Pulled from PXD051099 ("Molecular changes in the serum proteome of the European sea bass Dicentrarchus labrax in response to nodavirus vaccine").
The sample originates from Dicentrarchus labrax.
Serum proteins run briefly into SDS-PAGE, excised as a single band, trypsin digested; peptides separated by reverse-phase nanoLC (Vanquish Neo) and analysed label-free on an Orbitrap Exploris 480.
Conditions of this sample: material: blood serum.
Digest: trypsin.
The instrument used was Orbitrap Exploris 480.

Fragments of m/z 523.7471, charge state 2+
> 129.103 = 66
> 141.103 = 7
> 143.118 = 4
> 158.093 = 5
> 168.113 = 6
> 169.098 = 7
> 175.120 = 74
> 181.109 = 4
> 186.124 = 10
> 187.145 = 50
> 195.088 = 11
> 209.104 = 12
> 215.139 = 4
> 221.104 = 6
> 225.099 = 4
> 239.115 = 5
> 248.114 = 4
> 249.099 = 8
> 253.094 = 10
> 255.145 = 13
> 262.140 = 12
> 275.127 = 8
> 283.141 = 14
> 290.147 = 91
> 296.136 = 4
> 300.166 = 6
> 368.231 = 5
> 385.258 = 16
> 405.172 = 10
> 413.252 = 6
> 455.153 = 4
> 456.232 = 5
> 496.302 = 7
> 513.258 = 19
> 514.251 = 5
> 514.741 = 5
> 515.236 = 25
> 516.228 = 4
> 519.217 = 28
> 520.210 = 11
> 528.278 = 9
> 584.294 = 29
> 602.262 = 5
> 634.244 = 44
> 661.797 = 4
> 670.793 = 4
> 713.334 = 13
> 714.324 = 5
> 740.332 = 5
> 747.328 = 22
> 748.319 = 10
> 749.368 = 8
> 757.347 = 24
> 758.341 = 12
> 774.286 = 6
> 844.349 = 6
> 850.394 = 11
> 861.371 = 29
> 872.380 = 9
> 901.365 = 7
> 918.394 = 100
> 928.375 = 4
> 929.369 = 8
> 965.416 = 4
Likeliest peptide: KGNIDNDDR
Estimated probability: 99%
Mods: none | Chemical formula: C40H67N15O18 | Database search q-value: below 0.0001 | Observed mass: 1045.480 Da | Order not fixed by the main ion series: none
Ions assigned:
mz,ion
158.093,y1-NH3
168.113,b2-H2O
169.098,b2-NH3
175.120,y1
186.124,b2
283.141,b3-NH3
290.147,y2
300.166,b3
385.258,a4
405.172,y3
413.252,b4
514.741,precursor-H2O++
515.236,precursor-NH3++
519.217,y4
528.278,b5
634.244,y5
747.328,y6
757.347,b7
844.349,y7-NH3
861.371,y7
872.380,b8
901.365,y8-NH3
918.394,y8